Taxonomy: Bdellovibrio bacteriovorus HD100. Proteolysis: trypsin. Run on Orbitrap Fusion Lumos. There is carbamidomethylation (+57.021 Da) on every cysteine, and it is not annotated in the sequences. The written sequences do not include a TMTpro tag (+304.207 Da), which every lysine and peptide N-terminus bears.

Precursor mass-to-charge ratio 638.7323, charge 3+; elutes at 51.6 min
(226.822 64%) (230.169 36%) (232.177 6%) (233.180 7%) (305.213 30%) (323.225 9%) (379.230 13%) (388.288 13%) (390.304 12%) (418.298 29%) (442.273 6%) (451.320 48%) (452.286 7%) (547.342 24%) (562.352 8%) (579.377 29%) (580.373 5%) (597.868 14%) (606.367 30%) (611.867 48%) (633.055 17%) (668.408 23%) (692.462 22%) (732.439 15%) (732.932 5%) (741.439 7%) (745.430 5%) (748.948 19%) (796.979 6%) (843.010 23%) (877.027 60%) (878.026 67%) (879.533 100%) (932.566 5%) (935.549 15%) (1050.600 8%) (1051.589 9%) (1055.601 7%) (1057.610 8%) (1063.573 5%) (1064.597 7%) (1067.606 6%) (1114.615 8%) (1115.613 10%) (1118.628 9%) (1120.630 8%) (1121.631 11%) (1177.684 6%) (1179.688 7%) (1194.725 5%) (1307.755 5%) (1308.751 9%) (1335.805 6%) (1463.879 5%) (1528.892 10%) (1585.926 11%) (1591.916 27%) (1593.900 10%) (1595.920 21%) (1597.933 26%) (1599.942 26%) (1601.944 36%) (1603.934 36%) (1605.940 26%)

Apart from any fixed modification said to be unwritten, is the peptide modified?
No reportable modification.

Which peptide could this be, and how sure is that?
IEKNEIQK
Estimated confidence: 99%
Next best: n/a

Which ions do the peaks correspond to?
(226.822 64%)[n/a] (230.169 36%)[n/a] (232.177 6%)[n/a] (233.180 7%)[n/a] (305.213 30%)[whole tag] (323.225 9%)[n/a] (379.230 13%)[n/a] (388.288 13%)[n/a] (390.304 12%)[a1] (418.298 29%)[b1] (442.273 6%)[n/a] (451.320 48%)[y1] (452.286 7%)[n/a] (547.342 24%)[b2] (562.352 8%)[y2-NH3] (579.377 29%)[y2] (580.373 5%)[n/a] (597.868 14%)[n/a] (606.367 30%)[n/a] (611.867 48%)[b5²⁺] (633.055 17%)[parent-NH3³⁺] (668.408 23%)[b6²⁺] (692.462 22%)[y3] (732.439 15%)[b7²⁺] (732.932 5%)[n/a] (741.439 7%)[n/a] (745.430 5%)[n/a] (748.948 19%)[y7²⁺] (796.979 6%)[n/a] (843.010 23%)[n/a] (877.027 60%)[n/a] (878.026 67%)[n/a] (879.533 100%)[n/a] (932.566 5%)[n/a] (935.549 15%)[y5] (1050.600 8%)[n/a] (1051.589 9%)[n/a] (1055.601 7%)[n/a] (1057.610 8%)[n/a] (1063.573 5%)[n/a] (1064.597 7%)[n/a] (1067.606 6%)[n/a] (1114.615 8%)[n/a] (1115.613 10%)[n/a] (1118.628 9%)[n/a] (1120.630 8%)[n/a] (1121.631 11%)[n/a] (1177.684 6%)[n/a] (1179.688 7%)[n/a] (1194.725 5%)[n/a] (1307.755 5%)[n/a] (1308.751 9%)[n/a] (1335.805 6%)[b6] (1463.879 5%)[b7] (1528.892 10%)[n/a] (1585.926 11%)[n/a] (1591.916 27%)[n/a] (1593.900 10%)[n/a] (1595.920 21%)[n/a] (1597.933 26%)[n/a] (1599.942 26%)[n/a] (1601.944 36%)[n/a] (1603.934 36%)[n/a] (1605.940 26%)[n/a]